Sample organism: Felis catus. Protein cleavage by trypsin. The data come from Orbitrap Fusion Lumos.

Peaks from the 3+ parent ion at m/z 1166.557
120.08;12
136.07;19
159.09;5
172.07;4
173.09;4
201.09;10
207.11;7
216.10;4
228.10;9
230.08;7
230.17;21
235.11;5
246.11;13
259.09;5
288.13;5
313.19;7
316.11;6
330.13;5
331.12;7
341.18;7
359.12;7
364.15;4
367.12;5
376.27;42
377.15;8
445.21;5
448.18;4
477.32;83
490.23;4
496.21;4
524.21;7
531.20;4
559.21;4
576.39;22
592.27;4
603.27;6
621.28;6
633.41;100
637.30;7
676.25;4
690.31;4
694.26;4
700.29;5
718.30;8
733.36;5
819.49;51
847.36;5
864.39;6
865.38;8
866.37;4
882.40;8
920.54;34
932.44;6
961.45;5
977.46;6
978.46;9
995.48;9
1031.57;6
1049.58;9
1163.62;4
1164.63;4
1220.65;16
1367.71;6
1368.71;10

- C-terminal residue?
  Residue: lysine (K).

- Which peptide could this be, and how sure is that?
  #1 SGTIFDNFLITNDEAYAEEFGNETWGVTK[+229.1629] [0.99]

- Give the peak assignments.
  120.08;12 imm. F
136.07;19 imm. Y
159.09;5 imm. W
172.07;4 internal GN
173.09;4 internal EA-CO
201.09;10 internal EA
207.11;7 internal AY-CO
216.10;4 internal TN
228.10;9 b3-H2O
230.08;7 internal DN
230.17;21 intact tag
235.11;5 internal AY
246.11;13 b3
259.09;5 internal EE
288.13;5 internal TW
313.19;7 none
316.11;6 internal DEA
330.13;5 internal AEE
331.12;7 internal TND
341.18;7 b4-H2O
359.12;7 internal NDE
364.15;4 internal EAY
367.12;5 none
376.27;42 y1
377.15;8 internal FDN
445.21;5 none
448.18;4 internal EFGN
477.32;83 y2
490.23;4 internal IFDN
496.21;4 none
524.21;7 internal FDNF
531.20;4 none
559.21;4 none
576.39;22 y3
592.27;4 none
603.27;6 b6-H2O
621.28;6 b6
633.41;100 y4
637.30;7 none
676.25;4 none
690.31;4 none
694.26;4 none
700.29;5 none
718.30;8 b7-NH3
733.36;5 none
819.49;51 y5
847.36;5 none
864.39;6 b8-H2O
865.38;8 none
866.37;4 none
882.40;8 b8
920.54;34 y6
932.44;6 none
961.45;5 none
977.46;6 b9-H2O
978.46;9 none
995.48;9 b9
1031.57;6 y7-H2O
1049.58;9 y7
1163.62;4 y8
1164.63;4 y8 isotope
1220.65;16 y9
1367.71;6 y10
1368.71;10 none

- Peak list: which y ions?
  y1, y2, y3, y4, y5, y6, y7, y8, y9 and y10.